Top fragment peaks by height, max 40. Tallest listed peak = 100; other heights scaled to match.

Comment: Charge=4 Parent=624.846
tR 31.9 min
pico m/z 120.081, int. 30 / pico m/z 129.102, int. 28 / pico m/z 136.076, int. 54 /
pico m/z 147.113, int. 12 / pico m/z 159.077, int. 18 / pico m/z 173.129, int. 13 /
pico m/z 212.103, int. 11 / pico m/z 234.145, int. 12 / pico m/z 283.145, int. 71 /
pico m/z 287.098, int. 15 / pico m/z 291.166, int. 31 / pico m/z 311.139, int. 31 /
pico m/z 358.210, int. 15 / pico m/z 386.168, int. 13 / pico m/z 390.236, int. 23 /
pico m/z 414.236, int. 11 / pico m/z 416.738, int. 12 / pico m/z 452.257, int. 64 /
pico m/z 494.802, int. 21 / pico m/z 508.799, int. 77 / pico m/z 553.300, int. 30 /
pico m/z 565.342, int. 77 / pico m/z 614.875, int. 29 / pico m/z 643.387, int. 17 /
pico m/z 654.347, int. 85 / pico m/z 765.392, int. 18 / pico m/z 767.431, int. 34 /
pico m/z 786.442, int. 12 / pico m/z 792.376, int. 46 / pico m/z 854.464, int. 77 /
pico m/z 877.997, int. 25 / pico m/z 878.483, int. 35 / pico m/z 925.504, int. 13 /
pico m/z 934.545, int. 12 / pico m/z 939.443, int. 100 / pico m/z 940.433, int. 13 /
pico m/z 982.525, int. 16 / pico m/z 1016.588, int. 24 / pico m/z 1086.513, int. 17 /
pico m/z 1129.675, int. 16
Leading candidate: GEKVPHLAAIIVGNDGASLTYVGSK
Est. probability: 99%
Modifications: none | Calculated mass: 2495.3384 Da | Matched intensity: 63% | Backbone bonds with an ion: 17 of 24 | Protein match: Bifunctional protein FolD (folD, F0RF32) | Organism: Cellulophaga lytica | Precursor neutral mass: 2495.355 Da | Stretches of unproven order: G1-V4, P5-A8, N14-D15
Explained peaks:
ion	m/z
y1-H2O	129.10
immonium Y	136.08
y1	147.11
a2	159.08
y2	234.15
internal GND	287.10
y3	291.17
internal VGND	386.17
y4	390.24
b4	414.24
b8++	416.74
b9++	452.26
b10++	508.80
y5	553.30
b11++	565.34
b12++	614.88
b13++	643.39
y6	654.35
y7	767.43
y8	854.46
y9	925.50
y10	982.53
b10	1016.59
b11	1129.68

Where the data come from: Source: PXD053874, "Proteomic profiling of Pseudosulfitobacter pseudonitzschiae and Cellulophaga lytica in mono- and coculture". The study covers Cellulophaga lytica and Pseudosulfitobacter pseudonitzschiae. Sample details: material: cells from agar colonies; medium: RMAR agar (1.2% agar). The peptides come from proteins digested with trypsin. Instrument: Orbitrap Exploris 480; fragmentation: HCD.